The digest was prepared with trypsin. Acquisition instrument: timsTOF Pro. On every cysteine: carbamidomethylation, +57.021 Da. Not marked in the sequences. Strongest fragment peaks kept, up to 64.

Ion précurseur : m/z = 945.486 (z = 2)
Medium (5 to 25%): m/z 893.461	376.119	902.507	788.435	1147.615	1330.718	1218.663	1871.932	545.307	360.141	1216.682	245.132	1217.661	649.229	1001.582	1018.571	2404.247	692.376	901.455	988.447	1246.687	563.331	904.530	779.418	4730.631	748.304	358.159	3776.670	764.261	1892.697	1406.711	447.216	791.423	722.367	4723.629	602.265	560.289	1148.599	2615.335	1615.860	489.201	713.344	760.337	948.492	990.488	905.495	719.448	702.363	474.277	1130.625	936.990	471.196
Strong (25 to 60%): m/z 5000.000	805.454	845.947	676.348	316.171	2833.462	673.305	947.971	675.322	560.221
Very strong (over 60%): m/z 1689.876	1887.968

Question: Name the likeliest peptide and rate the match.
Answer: AEPMMISEVLLMLEQR
Probability correct: 99%

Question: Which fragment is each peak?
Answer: 545.307: y4+ | 676.348: y5+ | 902.507: y7+ | 1001.582: y8+ | 1130.625: y9+ | 1217.661: y10+ | 1689.876: y14+ | 560.221: b5+ | 673.305: b6+ | 760.337: b7+ | 988.447: b9+ | 901.455: y15-NH3++ | 360.141: int. PMM | 1218.663: y10+ iso1
Probably co-isolated: LMAIMDPLLNTGFLWR, charge 2, m/z 946.01; its peaks: 245.132: b2+ | 316.171: b3+ | 675.322: b6+ | 779.418: y6+ | 893.461: y7+ | 1216.682: y10+